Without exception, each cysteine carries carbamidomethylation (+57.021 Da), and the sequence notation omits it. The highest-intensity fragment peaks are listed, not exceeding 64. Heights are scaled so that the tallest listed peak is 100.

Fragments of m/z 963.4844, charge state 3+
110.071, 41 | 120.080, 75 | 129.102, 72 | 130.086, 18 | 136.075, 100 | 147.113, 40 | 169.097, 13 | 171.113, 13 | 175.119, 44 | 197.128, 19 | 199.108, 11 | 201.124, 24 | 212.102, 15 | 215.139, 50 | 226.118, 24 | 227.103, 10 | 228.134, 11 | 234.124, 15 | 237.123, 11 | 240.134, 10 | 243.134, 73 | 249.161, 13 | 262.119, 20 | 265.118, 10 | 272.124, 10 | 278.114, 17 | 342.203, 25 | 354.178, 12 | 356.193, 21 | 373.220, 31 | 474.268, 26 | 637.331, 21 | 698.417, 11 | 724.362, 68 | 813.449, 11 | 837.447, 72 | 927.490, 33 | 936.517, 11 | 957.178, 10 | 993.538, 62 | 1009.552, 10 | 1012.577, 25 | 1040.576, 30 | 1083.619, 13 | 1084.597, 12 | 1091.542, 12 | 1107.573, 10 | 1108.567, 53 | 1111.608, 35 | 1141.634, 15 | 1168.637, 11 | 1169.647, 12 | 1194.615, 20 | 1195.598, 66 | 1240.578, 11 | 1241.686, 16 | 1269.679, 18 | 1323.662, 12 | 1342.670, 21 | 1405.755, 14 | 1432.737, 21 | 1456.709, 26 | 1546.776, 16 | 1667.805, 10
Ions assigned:
175.119 y1 +R
373.220 y3 +PT
474.268 y4 +T
637.331 y5 +Y
724.362 y6 +S
837.447 y7 +L
936.517 y8 +V
993.538 y9 +G
1108.567 y10 +N(deam)
1195.598 y11 +S
1342.670 y12 +F
1456.709 y13 +N
1323.662 y24++
243.134 b2 +IE
342.203 b3 +V
698.417 b6 +ISR
813.449 b7 +D
927.490 b8 +N
1040.576 b9 +I
1111.608 b10 +A
1168.637 b11 +G
1269.679 b12 +T
1432.737 b13 +Y
1546.776 b14 +N
356.193 y3-NH3
1091.542 y10-NH3
215.139 a2
1012.577 a9
1083.619 a10
1241.686 a12
171.113 int TP-CO
199.108 int TP
201.124 int IS
228.134 int NI
234.124 int NF-CO
237.123 int TY-CO
262.119 int NF
265.118 int TY
272.124 int N(deam)GV
278.114 int YN
120.080 imm F
136.075 imm Y
1169.647 b11 M+1
Likeliest peptide: IEVISRDNIAGTYNFSN(deam)GVLSYTPTR - near certain
Mass error: -1.3 ppm | Bond coverage: 21 of 25 | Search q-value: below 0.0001 | Protein match: Fimbrillin family protein (CLI71_02065, A0A2A6EHP1)

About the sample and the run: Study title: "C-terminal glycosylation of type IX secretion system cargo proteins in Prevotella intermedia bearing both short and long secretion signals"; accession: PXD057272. The sample was prepared from Prevotella intermedia ATCC 25611 = DSM 20706. Sample details: strain: ATCC 25611; medium: brain-heart infusion and tryptic soy broth with hemin, vitamin K and cysteine; time: 24 h growth. Protease for the digest: trypsin. The mass spectrometer used for acquisition was Orbitrap Fusion Lumos.